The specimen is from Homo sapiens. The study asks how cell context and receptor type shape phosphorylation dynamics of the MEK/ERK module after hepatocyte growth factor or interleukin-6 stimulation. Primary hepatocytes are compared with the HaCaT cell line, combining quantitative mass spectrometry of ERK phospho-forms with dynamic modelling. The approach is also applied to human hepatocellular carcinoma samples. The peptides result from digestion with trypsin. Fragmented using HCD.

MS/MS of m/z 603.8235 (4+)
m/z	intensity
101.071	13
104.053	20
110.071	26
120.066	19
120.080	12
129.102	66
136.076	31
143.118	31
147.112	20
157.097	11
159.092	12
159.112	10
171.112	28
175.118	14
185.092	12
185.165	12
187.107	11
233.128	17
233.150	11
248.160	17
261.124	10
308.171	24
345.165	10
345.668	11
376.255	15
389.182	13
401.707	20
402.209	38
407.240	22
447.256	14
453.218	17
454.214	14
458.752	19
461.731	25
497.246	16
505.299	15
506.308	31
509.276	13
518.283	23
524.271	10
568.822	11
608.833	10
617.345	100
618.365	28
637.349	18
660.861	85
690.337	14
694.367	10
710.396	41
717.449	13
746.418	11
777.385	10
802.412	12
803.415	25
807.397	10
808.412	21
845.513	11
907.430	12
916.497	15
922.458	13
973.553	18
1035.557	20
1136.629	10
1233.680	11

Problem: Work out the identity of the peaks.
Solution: y10^2 617.345, y11^2 660.861, y1-H2O 129.102, y12^2 710.396, imm(Y) 136.076, a2 143.118, b5 506.308, b2 171.112, imm(H) 110.071, b9^2 461.731, b3 308.171, b4 407.240, b8 808.412, imm(M) 104.053, y1 147.112, b6 637.349, b9-NH3^2 453.218, int(PY-CO) 233.128, y2 248.160, b10^2 497.246, y4 505.299, y3 376.255, int(PYQ) 389.182, y6 717.449, imm(Q) 101.071, b9 922.458, int(SP) 185.092, y7 845.513, y10 1233.680, y9^2 568.822, int(SP-CO) 157.097, int(VS) 187.107, b7 694.367, int(VS-CO) 159.112, y10-NH3^2 608.833, int(PY) 261.124, y9 1136.629

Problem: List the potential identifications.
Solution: LGHVVMGNNAVSPYQQVIEKTK, probability 99%

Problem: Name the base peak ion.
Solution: For m/z 617.345, the assignment is y10^2: the last 10 residues (PYQQVIEKTK), charge 2+.

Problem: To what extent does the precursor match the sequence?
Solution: The error is +0.7 ppm relative to the theoretical m/z of 603.8231.

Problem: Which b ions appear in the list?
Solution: b2, b3, b4, b5, b6, b7, b8, b9 and b10.